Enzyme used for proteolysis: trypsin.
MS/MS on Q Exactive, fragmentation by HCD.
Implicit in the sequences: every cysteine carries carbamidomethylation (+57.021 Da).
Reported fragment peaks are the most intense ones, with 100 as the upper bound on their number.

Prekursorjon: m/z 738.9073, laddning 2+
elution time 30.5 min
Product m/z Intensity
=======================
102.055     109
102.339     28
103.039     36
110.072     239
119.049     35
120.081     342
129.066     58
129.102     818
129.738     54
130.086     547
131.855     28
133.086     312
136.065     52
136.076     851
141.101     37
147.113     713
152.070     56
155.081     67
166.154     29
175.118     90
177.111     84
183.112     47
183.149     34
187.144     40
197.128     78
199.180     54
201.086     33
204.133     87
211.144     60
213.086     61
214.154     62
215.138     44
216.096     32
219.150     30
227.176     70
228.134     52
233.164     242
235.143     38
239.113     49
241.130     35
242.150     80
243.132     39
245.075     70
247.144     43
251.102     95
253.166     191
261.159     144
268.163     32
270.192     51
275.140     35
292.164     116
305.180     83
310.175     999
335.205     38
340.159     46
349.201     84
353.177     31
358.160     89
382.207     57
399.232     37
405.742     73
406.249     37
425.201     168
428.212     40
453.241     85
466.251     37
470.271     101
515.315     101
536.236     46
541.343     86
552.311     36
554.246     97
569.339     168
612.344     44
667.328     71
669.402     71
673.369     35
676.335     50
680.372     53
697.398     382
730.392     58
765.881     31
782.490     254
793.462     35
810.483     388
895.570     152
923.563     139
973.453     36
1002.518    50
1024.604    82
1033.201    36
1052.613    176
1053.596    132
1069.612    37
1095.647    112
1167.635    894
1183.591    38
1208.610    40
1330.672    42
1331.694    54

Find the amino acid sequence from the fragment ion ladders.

The precursor at m/z 738.9073, charge 2+, has a neutral mass of 1475.800 Da.

y series (read from the C-terminus; start 19.018, water plus a proton):
y1 147.113: +128.095 = K
y2 310.175: +163.062 = Y
y3 425.201: +115.026 = D
y4 554.246: +129.045 = E
y5 667.328: +113.082 = L/I
MH+ exceeds the last y ion by 809.48, corresponding to a stretch of undetermined residues

We read the b series from the N-terminus, starting from a proton (1.007):
b2 270.192: +269.185 = a gap that may be L/I + R (this step gives no order)
b3 399.232: +129.040 = E
b4 470.271: +71.039 = A
b5 569.339: +99.068 = V
b6 697.398: +128.059 = Q
b7 810.483: +113.085 = L/I
b8 923.563: +113.080 = L/I
b9 1052.613: +129.050 = E
b10 1167.635: +115.022 = D
Difference between MH+ less water and the last b ion: 291.16 = a gap that may be K + Y (this step gives no order)

Putting the steps together: [269.185 Da]EAVQLLEDYK. This is not a full sequence. Leu and Ile weigh the same, so both are written L.

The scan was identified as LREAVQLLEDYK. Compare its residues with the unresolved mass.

Gap 269.185 -> LR (269.185)
Calculated mass 1475.798 Da; observed 1475.800 Da.

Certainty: 99%
Labelled peaks: 310.175 y2+ | 1167.635 b10+ | 136.076 imm. Y | 129.102 y1-H2O+ | 147.113 y1+ | 130.086 y1-NH3+ | 810.483 b7+ | 697.398 b6+ | 782.490 a7+ | 253.166 b2-NH3+ | 1052.613 b9+ | 569.339 b5+ | 425.201 y3+ | 895.570 a8+ | 923.563 b8+ | 292.164 y2-H2O+ | 102.055 imm. E | 470.271 b4+ | 554.246 y4+ | 358.160 internal LED | 541.343 a5+ | 453.241 b4-NH3+ | 349.201 b6++ | 242.150 internal QL | 405.742 b7++ | 667.328 y5+ | 669.402 a6+ | 227.176 internal LL | 245.075 internal ED | 214.154 internal QL-CO | 730.392 prec-NH3++ | 382.207 b3-NH3+ | 199.180 internal LL-CO | 680.372 b6-NH3+ | 228.134 internal VQ | 270.192 b2+ | 536.236 y4-H2O+ | 215.138 internal LE-CO | 428.212 internal EAVQ | 243.132 internal LE | 399.232 b3+ | 552.311 b5-NH3+ | 793.462 b7-NH3+ | 201.086 internal EA